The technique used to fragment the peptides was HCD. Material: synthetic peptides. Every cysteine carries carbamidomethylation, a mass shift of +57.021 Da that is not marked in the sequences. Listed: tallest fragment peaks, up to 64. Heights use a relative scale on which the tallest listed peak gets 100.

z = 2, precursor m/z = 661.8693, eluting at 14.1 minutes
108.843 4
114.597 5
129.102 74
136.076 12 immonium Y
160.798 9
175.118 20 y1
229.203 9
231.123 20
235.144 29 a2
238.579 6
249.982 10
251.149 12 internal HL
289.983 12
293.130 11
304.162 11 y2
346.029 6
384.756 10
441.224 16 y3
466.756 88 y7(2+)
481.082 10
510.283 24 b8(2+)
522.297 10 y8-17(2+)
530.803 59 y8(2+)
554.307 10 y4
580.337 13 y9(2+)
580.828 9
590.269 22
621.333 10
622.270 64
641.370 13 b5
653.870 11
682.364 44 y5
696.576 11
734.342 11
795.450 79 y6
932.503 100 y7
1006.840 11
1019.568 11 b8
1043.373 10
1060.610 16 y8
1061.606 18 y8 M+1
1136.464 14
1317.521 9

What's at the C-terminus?
R, arginine.

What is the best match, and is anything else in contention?
1. YVKHLQIHER, 0.99

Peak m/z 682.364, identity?
Peak at m/z 682.364, assigned y5: the last 5 residues (QIHER), charge 1+.

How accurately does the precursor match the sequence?
Calculated m/z 661.8700 implies an error of -1.1 ppm.

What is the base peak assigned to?
m/z 932.503 is identified as y7, representing the last 7 residues (HLQIHER), charge 1+.